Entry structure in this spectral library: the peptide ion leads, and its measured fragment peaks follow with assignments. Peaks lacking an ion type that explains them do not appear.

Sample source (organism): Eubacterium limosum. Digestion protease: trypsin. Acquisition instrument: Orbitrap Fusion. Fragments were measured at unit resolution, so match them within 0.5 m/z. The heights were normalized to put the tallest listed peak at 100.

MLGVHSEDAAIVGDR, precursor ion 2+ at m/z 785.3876
347.24 8.12 "y3";
446.24 8.66 "y4";
538.34 20.84 "b5";
585.41 64.30 "y11^2";
630.38 8.78 "y6";
663.51 38.56 "y13^2";
701.52 28.68 "y7";
776.60 100.00 "parent-H2O^2";
816.52 12.12 "y8";
869.49 21.37 "b8";
922.42 8.25 "b9-H2O";
945.51 16.07 "y9";
1032.51 59.90 "y10";
1033.62 18.21 "y10 isotope";
1124.59 14.94 "b11";
1169.60 42.71 "y11";
1223.74 17.50 "b12"
Match confidence: 0.99

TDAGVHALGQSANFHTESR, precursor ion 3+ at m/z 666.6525
262.20 11.15 "y2";
492.40 8.22 "y4";
519.35 10.74 "b11^2 or y14^3";
571.22 9.14 "y16^3";
581.37 4.79 "b6";
588.85 14.34 "y10^2";
594.86 100.00 "y17^3";
617.32 8.71 "y11^2";
629.29 16.17 "y5";
660.72 17.47 "parent-H2O^3";
709.66 11.90 "y13^2";
765.55 7.12 "b8";
778.08 40.28 "y14^2";
822.35 3.33 "b9";
855.92 3.63 "y16^2";
869.11 16.72 "b17^2";
890.54 4.05 "y7";
891.43 6.65 "y17^2"
Match confidence: 0.99

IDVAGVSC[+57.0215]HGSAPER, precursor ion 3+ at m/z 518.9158
229.17 11.33 "b2";
328.21 10.42 "b3";
399.25 7.76 "b4";
457.24 3.79 "y8^2";
501.18 41.27 "y9^2";
512.89 30.57 "parent-H2O^3";
579.00 60.41 "y11^2";
614.50 61.26 "y12^2";
664.06 100.00 "y13^2";
721.53 21.73 "y14^2"
Match confidence: 0.99

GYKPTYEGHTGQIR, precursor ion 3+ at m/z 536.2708
463.22 24.33 "y12^3";
473.32 12.44 "y4";
474.13 2.88 "y4 isotope";
517.58 17.40 "b9^2 or y13^3";
531.07 21.32 "y9^2";
547.23 3.54 "b5";
574.39 18.76 "y5";
575.37 5.77 "y5 isotope";
621.02 34.13 "y11-H2O^2";
629.82 100.00 "y11^2";
694.33 20.41 "y12^2 or y6-NH3";
768.50 6.25 "y7";
839.29 8.05 "b7";
840.32 3.62 "b7 isotope";
897.51 4.20 "y8"
Match confidence: 0.99

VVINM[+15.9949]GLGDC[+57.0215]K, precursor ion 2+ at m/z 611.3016
199.17 14.00 "b2";
307.20 23.69 "y2";
312.20 7.54 "b3";
422.26 8.06 "y3";
479.23 30.27 "y4";
480.22 8.88 "y4 isotope";
512.42 100.00 "y9^2";
545.37 3.82 "a5";
556.36 4.87 "b5-NH3";
561.91 9.64 "y10^2";
573.39 7.88 "b5";
592.29 5.39 "y5";
602.62 48.34 "parent-H2O^2";
649.37 21.70 "y6";
650.29 9.07 "y6 isotope";
726.41 9.37 "b7-NH3";
743.46 11.36 "b7";
744.46 5.94 "b7 isotope";
796.36 12.43 "y7";
797.45 6.02 "y7 isotope";
800.42 4.00 "b8";
910.43 44.19 "y8";
911.42 19.81 "y8 isotope";
915.51 20.39 "b9";
916.43 7.77 "b9 isotope";
1023.51 48.41 "y9";
1024.46 26.44 "y9 isotope";
1075.54 3.59 "b10"
Match confidence: 0.99